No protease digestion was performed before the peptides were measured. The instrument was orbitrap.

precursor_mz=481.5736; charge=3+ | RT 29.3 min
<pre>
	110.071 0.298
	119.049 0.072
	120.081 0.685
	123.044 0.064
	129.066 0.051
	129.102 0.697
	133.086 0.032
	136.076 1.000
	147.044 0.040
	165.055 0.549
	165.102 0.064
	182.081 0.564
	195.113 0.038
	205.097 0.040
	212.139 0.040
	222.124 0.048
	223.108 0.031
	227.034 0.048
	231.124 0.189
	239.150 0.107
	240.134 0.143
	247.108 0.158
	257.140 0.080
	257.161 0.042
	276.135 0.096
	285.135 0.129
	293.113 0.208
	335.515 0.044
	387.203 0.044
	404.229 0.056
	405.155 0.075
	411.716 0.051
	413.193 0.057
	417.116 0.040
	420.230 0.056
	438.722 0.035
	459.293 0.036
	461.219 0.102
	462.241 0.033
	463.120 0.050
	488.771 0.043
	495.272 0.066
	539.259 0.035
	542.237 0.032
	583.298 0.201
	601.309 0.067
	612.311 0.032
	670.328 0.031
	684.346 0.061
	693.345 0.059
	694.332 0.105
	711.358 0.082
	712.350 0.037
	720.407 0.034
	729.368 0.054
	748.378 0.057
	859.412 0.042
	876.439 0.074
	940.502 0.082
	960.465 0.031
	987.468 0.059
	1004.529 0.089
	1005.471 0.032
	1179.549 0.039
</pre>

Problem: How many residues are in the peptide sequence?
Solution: Number of residues: 11.

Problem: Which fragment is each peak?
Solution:
y1+ +Y 182.081
b2+ +KQ 257.161
b3+ +F 404.229
b6+ +STK 720.407
b8+ +HF 1004.529
y2-H2O+ 293.113
b2-H2O+ 239.150
b2-NH3+ 240.134
b2-H2O++ 120.081
b3-NH3+ 387.203
b7-H2O++ 420.230
internal HF-CO 257.140
internal QF 276.135
internal HF 285.135
internal HFQ 413.193
internal HFQE 542.237
immonium H 110.071
immonium Y 136.076

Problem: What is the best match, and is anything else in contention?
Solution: KQFSTKHFQEY - almost certain, 99%

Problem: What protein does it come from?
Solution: Schlafen family member 11 (SLFN11, Q7Z7L1), residues 216 to 226.